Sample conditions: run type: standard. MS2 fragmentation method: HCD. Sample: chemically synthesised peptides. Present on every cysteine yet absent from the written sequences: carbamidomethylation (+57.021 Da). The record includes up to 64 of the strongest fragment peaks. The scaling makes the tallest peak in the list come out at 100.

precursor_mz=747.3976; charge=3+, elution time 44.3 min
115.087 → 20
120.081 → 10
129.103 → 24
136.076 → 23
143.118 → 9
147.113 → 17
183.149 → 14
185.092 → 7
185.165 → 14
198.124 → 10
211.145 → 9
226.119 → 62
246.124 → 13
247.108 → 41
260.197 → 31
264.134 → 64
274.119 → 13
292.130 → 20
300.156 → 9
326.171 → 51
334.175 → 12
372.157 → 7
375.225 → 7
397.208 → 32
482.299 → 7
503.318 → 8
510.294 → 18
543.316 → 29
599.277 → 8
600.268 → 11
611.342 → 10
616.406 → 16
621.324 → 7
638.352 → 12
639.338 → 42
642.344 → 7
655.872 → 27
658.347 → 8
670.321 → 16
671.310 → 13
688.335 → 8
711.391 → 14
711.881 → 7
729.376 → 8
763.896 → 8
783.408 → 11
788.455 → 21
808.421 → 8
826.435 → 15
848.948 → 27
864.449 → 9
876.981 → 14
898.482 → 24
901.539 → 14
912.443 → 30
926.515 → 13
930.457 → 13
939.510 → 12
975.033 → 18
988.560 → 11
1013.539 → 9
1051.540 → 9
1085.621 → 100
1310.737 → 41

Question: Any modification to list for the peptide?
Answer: No, there is none to report.

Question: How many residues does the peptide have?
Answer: The peptide is 20 residues long.

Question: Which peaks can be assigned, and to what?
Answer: y1-H2O at 129.103 | immonium Y at 136.076 | y1 at 147.113 | internal PL-CO at 183.149 | internal PS at 185.092 | internal PQ-CO at 198.124 | internal PL at 211.145 | internal PQ at 226.119 | y2 at 260.197 | a2 at 264.134 | b2-H2O at 274.119 | b2 at 292.130 | internal LDA at 300.156 | internal PLD at 326.171 | b3-NH3 at 372.157 | y3 at 375.225 | internal PLDA at 397.208 | y4 at 503.318 | internal PLDAL at 510.294 | y10 2+ at 543.316 | b5-H2O at 599.277 | b5-NH3 at 600.268 | y5 at 616.406 | internal PLDALE at 639.338 | y12 2+ at 655.872 | b6-H2O at 670.321 | b6-NH3 at 671.310 | b6 at 688.335 | y13-H2O 2+ at 711.391 | y13-NH3 2+ at 711.881 | b7-H2O at 783.408 | y7 at 788.455 | y8 at 901.539 | b8-H2O at 912.443 | y17 2+ at 926.515 | b8 at 930.457 | y18 2+ at 975.033 | y9 at 988.560 | y10 at 1085.621 | y12 at 1310.737

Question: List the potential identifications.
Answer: QYPLDALEPQPSIGDIKDIK 99%

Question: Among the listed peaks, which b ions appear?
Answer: b2, b6 and b8.

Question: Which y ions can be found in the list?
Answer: y1, y2, y3, y4, y5, y7, y8, y9, y10, y12, y17 and y18.

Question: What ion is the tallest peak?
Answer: m/z 1085.621 is due to y10, that is, the last 10 residues (PSIGDIKDIK), charge 1+.

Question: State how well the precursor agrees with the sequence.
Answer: The m/z calculates to 747.3985, so the error is -1.2 ppm.